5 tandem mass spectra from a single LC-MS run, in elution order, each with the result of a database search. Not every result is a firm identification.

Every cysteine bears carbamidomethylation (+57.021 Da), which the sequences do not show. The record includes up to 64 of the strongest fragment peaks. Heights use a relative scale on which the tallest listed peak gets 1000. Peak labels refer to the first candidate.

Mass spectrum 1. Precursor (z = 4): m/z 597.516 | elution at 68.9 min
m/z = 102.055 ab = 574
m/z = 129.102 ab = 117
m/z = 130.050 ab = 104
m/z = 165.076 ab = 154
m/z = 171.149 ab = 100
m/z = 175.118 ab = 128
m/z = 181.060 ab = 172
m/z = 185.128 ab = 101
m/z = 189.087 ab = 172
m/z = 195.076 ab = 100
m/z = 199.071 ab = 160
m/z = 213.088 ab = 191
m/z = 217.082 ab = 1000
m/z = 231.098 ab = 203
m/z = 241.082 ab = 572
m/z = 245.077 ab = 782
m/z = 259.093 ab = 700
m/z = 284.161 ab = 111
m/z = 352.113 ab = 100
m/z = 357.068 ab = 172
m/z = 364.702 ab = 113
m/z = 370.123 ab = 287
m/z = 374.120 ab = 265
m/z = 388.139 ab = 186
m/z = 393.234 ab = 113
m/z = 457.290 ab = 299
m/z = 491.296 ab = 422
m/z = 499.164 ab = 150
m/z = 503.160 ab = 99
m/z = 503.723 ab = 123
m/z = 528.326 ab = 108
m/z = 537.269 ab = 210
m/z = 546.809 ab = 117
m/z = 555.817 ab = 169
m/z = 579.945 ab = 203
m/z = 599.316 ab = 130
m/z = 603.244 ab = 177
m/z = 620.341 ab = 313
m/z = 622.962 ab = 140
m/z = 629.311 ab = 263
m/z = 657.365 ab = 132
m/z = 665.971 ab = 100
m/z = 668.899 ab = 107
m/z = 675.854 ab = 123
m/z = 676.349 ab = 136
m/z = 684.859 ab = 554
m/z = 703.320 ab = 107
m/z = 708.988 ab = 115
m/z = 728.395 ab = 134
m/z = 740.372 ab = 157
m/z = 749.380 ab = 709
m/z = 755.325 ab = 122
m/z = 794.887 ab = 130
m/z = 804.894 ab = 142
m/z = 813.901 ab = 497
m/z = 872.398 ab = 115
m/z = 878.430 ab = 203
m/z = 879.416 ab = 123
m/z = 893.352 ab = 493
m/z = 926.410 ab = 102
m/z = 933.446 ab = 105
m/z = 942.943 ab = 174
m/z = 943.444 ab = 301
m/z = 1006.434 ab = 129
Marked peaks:
217.082,a2
245.077,b2
749.380,y13^2+
259.093,int. EE
102.055,imm E
241.082,int. EE-H2O
684.859,y12^2+
813.901,y14^2+
491.296,y9^2+
620.341,y11^2+
943.444,y16^2+ iso1
457.290,y4
374.120,b3
878.430,y15^2+
231.098,int. EE-CO
942.943,y16^2+
555.817,y10^2+
740.372,y13-H2O^2+
804.894,y14-H2O^2+
676.349,y12-NH3^2+
657.365,y6
175.118,y1
675.854,y12-H2O^2+
546.809,y10-H2O^2+
393.234,y7^2+
528.326,y5
503.160,b4
Candidate: DEEEEEEEEEEPVKEAPGKR (confident)
Monoisotopic mass: 2386.0296 Da
Matched intensity: 62%
Bonds covered: 15 of 19

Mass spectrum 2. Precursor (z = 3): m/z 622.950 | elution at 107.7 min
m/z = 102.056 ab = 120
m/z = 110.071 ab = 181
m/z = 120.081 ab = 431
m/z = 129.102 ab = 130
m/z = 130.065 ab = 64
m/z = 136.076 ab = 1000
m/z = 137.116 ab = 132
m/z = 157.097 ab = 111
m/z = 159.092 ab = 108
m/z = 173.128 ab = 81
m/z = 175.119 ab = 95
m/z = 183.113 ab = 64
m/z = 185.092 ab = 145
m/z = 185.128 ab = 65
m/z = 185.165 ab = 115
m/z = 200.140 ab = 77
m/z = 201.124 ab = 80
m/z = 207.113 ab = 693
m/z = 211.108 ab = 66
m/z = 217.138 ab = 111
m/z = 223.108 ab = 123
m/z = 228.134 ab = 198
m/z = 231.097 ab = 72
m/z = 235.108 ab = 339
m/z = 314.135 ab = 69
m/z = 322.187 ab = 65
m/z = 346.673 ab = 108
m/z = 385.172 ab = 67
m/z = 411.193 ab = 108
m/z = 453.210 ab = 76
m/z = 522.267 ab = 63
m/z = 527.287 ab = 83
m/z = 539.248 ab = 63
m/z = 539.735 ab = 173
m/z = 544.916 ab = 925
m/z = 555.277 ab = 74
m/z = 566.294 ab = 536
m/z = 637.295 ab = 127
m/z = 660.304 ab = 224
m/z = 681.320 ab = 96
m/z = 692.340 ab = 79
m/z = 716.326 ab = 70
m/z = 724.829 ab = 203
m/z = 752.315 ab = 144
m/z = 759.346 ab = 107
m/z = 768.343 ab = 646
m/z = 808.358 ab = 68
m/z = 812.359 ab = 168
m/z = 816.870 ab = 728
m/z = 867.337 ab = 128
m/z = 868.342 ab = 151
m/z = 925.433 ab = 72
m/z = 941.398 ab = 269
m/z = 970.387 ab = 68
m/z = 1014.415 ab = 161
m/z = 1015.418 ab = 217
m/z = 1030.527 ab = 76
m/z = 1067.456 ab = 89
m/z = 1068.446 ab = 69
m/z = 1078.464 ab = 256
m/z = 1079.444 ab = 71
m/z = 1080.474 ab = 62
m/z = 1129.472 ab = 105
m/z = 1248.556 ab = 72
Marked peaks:
136.076,imm Y
544.916,y14^3+
816.870,y14^2+
207.113,a2
768.343,y13^2+
566.294,y4
235.108,b2
941.398,y7
1078.464,y8
660.304,y11^2+
724.829,y12^2+
110.071,imm H
539.735,y8^2+
812.359,y6
185.092,int. PS
102.056,imm E
157.097,int. PS-CO
681.320,y5
453.210,y3
555.277,int. PSEAGL
1248.556,y10
314.135,int. PSE
808.358,y14-NH3^2+
385.172,int. APSE
Candidate: YAPSEAGLHEMDIRYD (confident)
Monoisotopic mass: 1865.8254 Da
Matched intensity: 63%
Bonds covered: 11 of 15

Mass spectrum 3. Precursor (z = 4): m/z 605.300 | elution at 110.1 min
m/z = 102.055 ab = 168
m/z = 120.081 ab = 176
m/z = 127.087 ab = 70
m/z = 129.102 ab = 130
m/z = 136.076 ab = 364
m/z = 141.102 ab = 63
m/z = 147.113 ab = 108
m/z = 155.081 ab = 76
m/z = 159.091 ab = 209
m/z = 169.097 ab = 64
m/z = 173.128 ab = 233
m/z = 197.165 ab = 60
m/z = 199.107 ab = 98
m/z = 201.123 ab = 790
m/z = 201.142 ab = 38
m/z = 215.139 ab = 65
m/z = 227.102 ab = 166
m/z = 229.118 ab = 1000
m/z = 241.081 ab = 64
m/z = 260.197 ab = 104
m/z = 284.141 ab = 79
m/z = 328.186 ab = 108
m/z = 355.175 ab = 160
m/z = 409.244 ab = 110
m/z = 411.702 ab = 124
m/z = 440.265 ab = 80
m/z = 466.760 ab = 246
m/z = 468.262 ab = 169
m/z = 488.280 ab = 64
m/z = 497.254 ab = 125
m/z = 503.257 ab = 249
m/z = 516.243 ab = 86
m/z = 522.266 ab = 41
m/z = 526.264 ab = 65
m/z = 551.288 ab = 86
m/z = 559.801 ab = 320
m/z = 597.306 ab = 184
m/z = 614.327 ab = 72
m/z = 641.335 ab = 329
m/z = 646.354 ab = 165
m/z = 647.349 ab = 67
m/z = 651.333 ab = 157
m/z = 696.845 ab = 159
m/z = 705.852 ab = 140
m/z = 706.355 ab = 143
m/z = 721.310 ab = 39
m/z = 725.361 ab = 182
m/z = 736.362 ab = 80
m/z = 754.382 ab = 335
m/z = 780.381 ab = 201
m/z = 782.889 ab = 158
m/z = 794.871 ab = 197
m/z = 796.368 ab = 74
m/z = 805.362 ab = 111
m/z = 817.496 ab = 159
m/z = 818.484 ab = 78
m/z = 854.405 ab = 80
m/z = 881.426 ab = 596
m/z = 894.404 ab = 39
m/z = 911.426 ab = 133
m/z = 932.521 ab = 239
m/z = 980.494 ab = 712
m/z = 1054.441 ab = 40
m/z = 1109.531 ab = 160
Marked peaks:
136.076,imm Y
754.382,y12^2+
641.335,y10^2+
559.801,y9^2+
503.257,y12^3+
466.760,y8^2+
932.521,y8
159.091,imm W
597.306,b5
725.361,b6
468.262,b4
102.055,imm E
355.175,b3
696.845,y11-H2O^2+
817.496,y7
782.889,y13^2+
706.355,y11^2+ iso1
705.852,y11^2+
911.426,b8
129.102,y1-H2O
409.244,y7^2+
147.113,y1
551.288,y9-NH3^2+
440.265,a4
854.405,b7
526.264,int. PWIE
169.097,b2
141.102,a2
522.266,y13^3+
894.404,b8-NH3
Candidate: APWIEQEGPEYWDGETRKVK (confident)
Monoisotopic mass: 2417.1652 Da
Matched intensity: 44%
Bonds covered: 13 of 19

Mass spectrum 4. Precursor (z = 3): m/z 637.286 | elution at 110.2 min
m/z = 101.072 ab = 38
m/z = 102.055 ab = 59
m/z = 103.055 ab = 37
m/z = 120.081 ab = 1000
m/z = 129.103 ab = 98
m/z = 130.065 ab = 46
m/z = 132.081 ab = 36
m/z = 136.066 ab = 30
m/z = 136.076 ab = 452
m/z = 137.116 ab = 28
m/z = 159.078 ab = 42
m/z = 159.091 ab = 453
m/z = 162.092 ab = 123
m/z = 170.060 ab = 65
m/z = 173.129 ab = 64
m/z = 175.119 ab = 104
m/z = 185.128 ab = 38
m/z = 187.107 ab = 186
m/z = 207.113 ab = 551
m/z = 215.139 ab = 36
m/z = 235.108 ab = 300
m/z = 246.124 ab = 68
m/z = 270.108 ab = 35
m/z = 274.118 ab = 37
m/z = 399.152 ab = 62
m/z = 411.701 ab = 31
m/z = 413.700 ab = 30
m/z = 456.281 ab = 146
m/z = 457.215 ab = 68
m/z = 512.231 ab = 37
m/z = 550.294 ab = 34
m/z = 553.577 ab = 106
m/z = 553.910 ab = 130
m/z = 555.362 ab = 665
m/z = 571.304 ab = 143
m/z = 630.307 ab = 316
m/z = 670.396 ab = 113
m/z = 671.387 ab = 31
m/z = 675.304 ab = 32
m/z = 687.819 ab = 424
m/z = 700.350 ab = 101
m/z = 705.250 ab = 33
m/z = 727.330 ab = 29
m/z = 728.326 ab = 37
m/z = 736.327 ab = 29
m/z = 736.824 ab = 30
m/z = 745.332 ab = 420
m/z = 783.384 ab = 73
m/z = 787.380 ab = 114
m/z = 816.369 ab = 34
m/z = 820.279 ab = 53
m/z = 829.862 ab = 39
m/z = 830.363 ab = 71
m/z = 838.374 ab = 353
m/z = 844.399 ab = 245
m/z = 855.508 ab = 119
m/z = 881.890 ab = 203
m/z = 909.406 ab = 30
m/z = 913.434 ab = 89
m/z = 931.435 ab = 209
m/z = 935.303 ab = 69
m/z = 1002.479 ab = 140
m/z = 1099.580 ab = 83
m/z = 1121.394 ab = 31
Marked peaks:
120.081,imm F
555.362,y5
207.113,a2
159.091,imm W
687.819,y12^2+
745.332,y13^2+
838.374,y14^2+
630.307,y11^2+
235.108,b2
881.890,y15^2+
855.508,y8
670.396,y6
175.119,y1
1099.580,y10
830.363,y14-NH3^2+ iso1
246.124,int. SW-CO
102.055,imm E
829.862,y14-NH3^2+
274.118,int. SW
550.294,y10^2+
736.824,y13-NH3^2+
736.327,y13-H2O^2+
Candidate: FSWDN[Deamidated]CDEGKDPAVIR (confident)
Monoisotopic mass: 1908.8312 Da
Matched intensity: 61%
Bonds covered: 10 of 15

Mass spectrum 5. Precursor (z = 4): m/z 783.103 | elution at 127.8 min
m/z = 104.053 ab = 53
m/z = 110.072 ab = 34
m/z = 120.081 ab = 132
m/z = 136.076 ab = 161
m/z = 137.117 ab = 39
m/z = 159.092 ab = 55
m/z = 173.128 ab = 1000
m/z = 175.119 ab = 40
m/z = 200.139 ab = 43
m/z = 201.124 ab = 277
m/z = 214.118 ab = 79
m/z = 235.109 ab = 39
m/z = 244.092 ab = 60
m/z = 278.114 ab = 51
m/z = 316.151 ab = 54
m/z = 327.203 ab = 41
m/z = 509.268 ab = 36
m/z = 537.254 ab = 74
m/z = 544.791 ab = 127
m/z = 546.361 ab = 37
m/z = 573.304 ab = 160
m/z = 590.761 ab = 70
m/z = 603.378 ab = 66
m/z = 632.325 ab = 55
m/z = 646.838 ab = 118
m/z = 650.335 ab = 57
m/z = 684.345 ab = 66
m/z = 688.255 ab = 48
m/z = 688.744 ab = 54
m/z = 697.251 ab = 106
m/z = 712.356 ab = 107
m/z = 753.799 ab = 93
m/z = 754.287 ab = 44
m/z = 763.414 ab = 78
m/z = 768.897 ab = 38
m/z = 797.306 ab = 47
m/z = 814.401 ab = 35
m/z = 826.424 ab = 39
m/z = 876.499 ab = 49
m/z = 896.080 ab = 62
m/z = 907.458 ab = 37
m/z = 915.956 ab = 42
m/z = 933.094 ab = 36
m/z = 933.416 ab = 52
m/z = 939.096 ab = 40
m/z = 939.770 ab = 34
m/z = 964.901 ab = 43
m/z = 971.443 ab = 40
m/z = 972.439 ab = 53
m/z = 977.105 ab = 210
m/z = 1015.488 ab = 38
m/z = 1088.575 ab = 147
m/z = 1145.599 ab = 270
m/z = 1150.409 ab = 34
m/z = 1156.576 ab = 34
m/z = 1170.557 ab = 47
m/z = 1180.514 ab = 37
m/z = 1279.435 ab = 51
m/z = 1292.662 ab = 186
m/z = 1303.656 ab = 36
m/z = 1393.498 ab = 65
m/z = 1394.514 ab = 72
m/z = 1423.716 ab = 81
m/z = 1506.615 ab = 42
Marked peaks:
173.128,a2
201.124,b2
977.105,y26^3+
136.076,imm Y
120.081,imm F
316.151,b3
104.053,imm M
797.306,b14^2+
1015.488,y18^2+
110.072,imm H
Candidate: SLDQTDMHGDSEYNIM[Oxidation]FGPDICGPGTKK (possible)

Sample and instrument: The sample was obtained from Homo sapiens. The sample: material: FFPE prostate tissue; extract: whole cell protein extract; method: super-SILAC spike-in, SAX fractionation, Q Exactive. The data were collected using HCD fragmentation.